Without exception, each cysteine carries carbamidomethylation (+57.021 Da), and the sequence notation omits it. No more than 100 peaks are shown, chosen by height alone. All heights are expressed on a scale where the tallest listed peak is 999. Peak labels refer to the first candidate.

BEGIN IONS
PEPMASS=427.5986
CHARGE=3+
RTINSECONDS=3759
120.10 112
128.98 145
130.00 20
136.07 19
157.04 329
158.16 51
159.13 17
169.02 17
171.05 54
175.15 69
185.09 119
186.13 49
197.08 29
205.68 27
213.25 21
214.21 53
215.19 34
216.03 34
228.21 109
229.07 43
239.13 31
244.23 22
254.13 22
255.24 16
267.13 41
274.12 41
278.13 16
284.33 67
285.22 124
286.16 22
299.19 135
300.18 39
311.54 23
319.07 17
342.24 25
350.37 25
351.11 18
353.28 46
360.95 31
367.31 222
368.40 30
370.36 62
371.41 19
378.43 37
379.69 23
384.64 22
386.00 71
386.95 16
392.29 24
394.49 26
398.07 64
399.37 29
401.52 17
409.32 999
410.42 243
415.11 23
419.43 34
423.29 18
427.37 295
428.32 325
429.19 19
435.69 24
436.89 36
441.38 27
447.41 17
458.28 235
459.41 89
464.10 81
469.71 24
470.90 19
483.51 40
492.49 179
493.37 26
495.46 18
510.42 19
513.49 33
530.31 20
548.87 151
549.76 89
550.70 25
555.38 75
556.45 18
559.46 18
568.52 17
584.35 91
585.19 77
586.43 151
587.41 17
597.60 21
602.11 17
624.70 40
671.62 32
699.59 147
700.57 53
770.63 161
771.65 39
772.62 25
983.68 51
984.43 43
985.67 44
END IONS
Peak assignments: 175.15 = y_1+ +R, 458.28 = y_3+ +PW, 586.43 = y_4+ +K, 699.59 = y_5+ +L, 770.63 = y_6+ +A, 386.00 = y_6++, 464.10 = y_8++ +GV, 983.68 = y_9+ +G, 492.49 = y_9++, 548.87 = y_10++ +L, 584.35 = y_11++ +A, 185.09 = b_2+ +IA, 157.04 = a_2+ or y_1-H2O+, 459.41 = y_3+ isotope, 587.41 = y_4+ isotope, 700.57 = y_5+ isotope, 771.65 = y_6+ isotope
Putative IDs:
  IALGGVALKPWR [confident]
Modifications: none; Molecular formula: C61H101N17O13; Calculated monoisotopic mass: 1279.7765 Da; Backbone bonds with an ion: 9 of 11; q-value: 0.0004; Stretches of unproven order: G5-V6, P10-W11

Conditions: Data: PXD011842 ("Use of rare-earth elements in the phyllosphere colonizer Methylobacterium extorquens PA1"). Sample: Methylorubrum extorquens PA1. Recorded for this sample: strain: PA1; material: bacterial cells. Protease: trypsin. Note that the data were acquired on Orbitrap Fusion with HCD fragmentation. Fragment tolerance: 0.5 m/z.